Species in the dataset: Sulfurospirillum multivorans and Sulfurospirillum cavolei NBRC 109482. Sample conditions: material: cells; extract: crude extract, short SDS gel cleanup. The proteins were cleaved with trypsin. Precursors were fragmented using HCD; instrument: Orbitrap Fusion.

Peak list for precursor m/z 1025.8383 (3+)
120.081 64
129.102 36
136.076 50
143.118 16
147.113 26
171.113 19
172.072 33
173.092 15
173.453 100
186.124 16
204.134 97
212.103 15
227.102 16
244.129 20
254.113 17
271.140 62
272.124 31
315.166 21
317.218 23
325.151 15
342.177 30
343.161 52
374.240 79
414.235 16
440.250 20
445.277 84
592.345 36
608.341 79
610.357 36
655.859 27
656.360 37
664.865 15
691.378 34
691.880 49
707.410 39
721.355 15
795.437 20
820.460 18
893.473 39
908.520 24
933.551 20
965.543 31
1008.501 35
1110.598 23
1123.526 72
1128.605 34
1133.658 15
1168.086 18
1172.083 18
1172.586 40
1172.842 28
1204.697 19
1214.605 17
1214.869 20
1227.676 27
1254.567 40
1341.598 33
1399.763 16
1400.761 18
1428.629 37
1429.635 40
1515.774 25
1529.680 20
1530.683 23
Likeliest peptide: ATGPLGLGQLGYVTAFTSSMDDGEVYAGLGK, probability 99%
Modified residues: none; Molecular formula: C136H211N33O46S; Mass error: +0.8 ppm; Matched intensity: 61%; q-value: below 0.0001; Protein: Porin (SMUL_3013, A0AA86DZD5); Residues: 269-299; Organism: Sulfurospirillum multivorans
Peak assignments: 147.113 y1 | 204.134 y2 | 317.218 y3 | 374.240 y4 | 445.277 y5 | 608.341 y6 | 707.410 y7 | 893.473 y9 | 1008.501 y10 | 1123.526 y11 | 1254.567 y12 | 1341.598 y13 | 1428.629 y14 | 1529.680 y15 | 173.092 b2 | 440.250 b5 | 610.357 b7 | 795.437 b9 | 908.520 b10 | 965.543 b11 | 1128.605 b12 | 1227.676 b13 | 1399.763 b15 | 129.102 y1-H2O | 186.124 y2-H2O | 212.103 b3-H2O | 592.345 b7-H2O | 1110.598 b12-H2O | 143.118 internal-LG-CO | 171.113 internal-LG | 120.081 imm. F | 136.076 imm. Y | 1400.761 b15 M+1 | 1429.635 y14 M+1 | 1530.683 y15 M+1